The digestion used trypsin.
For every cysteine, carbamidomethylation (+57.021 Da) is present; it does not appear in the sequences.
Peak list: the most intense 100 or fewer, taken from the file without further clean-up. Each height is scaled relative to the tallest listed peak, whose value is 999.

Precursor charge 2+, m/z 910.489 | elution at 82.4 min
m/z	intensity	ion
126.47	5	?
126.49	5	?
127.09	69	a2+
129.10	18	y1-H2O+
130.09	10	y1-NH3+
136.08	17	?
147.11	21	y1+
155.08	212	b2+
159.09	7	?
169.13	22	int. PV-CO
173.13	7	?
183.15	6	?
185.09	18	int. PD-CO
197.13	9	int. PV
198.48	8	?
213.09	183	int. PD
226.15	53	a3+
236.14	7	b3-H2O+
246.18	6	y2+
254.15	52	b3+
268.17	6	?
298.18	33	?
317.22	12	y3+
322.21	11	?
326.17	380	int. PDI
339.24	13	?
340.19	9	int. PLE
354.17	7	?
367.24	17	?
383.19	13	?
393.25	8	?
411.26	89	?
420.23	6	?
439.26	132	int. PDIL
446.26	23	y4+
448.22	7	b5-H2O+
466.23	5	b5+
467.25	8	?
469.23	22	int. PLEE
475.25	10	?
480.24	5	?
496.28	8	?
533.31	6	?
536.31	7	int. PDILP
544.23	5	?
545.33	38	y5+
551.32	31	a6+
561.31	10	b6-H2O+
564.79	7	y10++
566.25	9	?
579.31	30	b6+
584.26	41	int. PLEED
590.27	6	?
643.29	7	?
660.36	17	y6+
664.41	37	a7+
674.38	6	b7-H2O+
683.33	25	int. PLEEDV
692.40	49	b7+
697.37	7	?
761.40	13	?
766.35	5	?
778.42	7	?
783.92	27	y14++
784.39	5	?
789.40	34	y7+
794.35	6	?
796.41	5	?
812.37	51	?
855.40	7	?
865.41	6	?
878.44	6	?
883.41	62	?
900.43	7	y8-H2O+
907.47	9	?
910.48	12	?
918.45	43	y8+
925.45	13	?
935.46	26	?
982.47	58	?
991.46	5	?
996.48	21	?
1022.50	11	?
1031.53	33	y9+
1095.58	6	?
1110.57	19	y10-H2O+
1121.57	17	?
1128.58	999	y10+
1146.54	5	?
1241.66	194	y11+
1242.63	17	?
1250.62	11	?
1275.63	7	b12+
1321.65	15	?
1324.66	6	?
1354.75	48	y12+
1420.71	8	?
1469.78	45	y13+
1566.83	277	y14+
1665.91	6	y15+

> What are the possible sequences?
{"GPVPDILPLEEDVEAVK": 0.99}